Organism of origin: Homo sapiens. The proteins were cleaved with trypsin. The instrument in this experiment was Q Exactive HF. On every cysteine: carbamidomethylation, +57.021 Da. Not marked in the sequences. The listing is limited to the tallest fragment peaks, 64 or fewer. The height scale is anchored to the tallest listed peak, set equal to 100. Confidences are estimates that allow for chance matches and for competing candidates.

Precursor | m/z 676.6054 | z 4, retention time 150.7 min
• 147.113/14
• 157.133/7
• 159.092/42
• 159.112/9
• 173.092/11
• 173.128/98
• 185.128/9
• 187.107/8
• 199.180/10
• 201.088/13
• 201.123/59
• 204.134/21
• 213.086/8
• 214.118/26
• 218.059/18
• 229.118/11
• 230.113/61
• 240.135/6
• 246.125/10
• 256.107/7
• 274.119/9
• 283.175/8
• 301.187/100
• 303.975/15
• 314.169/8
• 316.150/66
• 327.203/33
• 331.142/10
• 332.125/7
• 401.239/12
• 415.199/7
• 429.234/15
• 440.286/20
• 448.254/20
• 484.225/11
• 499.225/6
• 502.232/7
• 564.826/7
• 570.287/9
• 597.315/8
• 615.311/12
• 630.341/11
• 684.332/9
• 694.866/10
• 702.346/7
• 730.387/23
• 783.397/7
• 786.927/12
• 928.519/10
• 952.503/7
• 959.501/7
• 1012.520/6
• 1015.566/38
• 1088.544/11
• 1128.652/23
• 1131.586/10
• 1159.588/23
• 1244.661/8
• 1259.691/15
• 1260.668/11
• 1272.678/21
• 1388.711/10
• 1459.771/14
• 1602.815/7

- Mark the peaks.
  {"147.113": "y1", "204.134": "y2", "301.187": "y3", "448.254": "y4", "1015.566": "y9", "1128.652": "y10", "564.826": "y10^2", "1259.691": "y11", "630.341": "y11^2", "694.866": "y12^2", "1459.771": "y13", "730.387": "y13^2", "786.927": "y14^2", "201.123": "b2", "316.150": "b3", "429.234": "b4", "615.311": "b5", "702.346": "b6", "187.107": "y2-NH3", "283.175": "y3-H2O", "684.332": "b6-H2O", "783.397": "b7-H2O", "173.128": "a2", "401.239": "a4", "157.133": "internal LA-CO", "173.092": "internal AE-CO", "185.128": "internal LA", "201.088": "internal AE", "218.059": "internal GC", "229.118": "internal ID", "246.125": "internal WS-CO", "256.107": "internal WS-H2O", "274.119": "internal WS", "314.169": "internal LAE", "331.142": "internal GCI", "332.125": "internal AEM", "415.199": "internal DIW", "502.232": "internal DIWS", "159.092": "Imm-W"}

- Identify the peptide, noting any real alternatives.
  SIDIWSVGCILAEMLSNRPIFPGK
How sure: 0.99

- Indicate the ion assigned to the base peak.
  The ion at m/z 301.187 is y3, corresponding to the last 3 residues (PGK), charge 1+.

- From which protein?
  Mitogen-activated protein kinase 1 (MAPK1, P28482), residues 208 to 231 (shared; other genes: 1).

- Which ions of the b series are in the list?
  b2, b3, b4, b5 and b6.